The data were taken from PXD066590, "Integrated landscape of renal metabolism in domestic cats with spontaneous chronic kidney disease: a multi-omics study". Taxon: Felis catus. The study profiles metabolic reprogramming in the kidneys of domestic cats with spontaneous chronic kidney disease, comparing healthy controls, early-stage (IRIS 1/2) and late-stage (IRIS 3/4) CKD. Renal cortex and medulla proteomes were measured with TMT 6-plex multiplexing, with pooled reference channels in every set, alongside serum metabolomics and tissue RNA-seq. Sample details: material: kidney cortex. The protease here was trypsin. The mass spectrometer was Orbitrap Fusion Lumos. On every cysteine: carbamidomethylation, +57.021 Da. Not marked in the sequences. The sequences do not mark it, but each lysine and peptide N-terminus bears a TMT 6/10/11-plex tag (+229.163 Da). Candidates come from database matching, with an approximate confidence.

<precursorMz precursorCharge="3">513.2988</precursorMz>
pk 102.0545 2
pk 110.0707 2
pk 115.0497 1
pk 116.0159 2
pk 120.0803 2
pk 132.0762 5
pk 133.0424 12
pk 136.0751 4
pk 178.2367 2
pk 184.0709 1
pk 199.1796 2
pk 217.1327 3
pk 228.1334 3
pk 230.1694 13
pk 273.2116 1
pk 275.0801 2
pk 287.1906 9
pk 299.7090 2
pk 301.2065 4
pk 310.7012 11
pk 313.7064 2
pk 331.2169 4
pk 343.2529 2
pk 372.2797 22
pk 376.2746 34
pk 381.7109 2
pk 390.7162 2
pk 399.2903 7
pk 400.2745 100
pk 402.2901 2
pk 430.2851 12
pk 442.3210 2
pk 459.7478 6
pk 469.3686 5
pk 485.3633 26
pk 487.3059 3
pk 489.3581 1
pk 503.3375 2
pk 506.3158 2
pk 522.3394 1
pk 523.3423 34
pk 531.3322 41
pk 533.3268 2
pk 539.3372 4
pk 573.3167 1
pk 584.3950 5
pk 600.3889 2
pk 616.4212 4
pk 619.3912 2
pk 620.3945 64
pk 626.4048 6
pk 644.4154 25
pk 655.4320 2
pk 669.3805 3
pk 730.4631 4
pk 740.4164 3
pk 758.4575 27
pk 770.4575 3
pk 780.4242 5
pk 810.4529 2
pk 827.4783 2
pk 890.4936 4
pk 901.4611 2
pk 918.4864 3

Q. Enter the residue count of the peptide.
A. Length: 9 residues.

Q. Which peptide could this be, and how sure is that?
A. TVTINCPFK
How sure: firm, 99%

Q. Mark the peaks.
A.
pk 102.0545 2 [?]
pk 110.0707 2 [?]
pk 115.0497 1 [?]
pk 116.0159 2 [?]
pk 120.0803 2 [F immonium]
pk 132.0762 5 [?]
pk 133.0424 12 [C(cam) immonium]
pk 136.0751 4 [?]
pk 178.2367 2 [?]
pk 184.0709 1 [?]
pk 199.1796 2 [?]
pk 217.1327 3 [?]
pk 228.1334 3 [int IN]
pk 230.1694 13 [cleaved tag]
pk 273.2116 1 [?]
pk 275.0801 2 [int NC]
pk 287.1906 9 [?]
pk 299.7090 2 [?]
pk 301.2065 4 [?]
pk 310.7012 11 [y3(2+)]
pk 313.7064 2 [?]
pk 331.2169 4 [b1]
pk 343.2529 2 [?]
pk 372.2797 22 [?]
pk 376.2746 34 [y1]
pk 381.7109 2 [?]
pk 390.7162 2 [y4(2+)]
pk 399.2903 7 [?]
pk 400.2745 100 [?]
pk 402.2901 2 [a2]
pk 430.2851 12 [b2]
pk 442.3210 2 [?]
pk 459.7478 6 [?]
pk 469.3686 5 [?]
pk 485.3633 26 [?]
pk 487.3059 3 [?]
pk 489.3581 1 [?]
pk 503.3375 2 [a3]
pk 506.3158 2 [y2-17]
pk 522.3394 1 [?]
pk 523.3423 34 [y2]
pk 531.3322 41 [b3]
pk 533.3268 2 [?]
pk 539.3372 4 [?]
pk 573.3167 1 [?]
pk 584.3950 5 [?]
pk 600.3889 2 [?]
pk 616.4212 4 [a4]
pk 619.3912 2 [?]
pk 620.3945 64 [y3]
pk 626.4048 6 [b4-18]
pk 644.4154 25 [b4]
pk 655.4320 2 [?]
pk 669.3805 3 [?]
pk 730.4631 4 [a5]
pk 740.4164 3 [?]
pk 758.4575 27 [b5]
pk 770.4575 3 [?]
pk 780.4242 5 [y4]
pk 810.4529 2 [?]
pk 827.4783 2 [?]
pk 890.4936 4 [a6]
pk 901.4611 2 [b6-17]
pk 918.4864 3 [b6]

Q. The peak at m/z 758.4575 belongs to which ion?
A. You are looking at b5 at m/z 758.4575, which corresponds to the first 5 residues (TVTIN), charge 1+.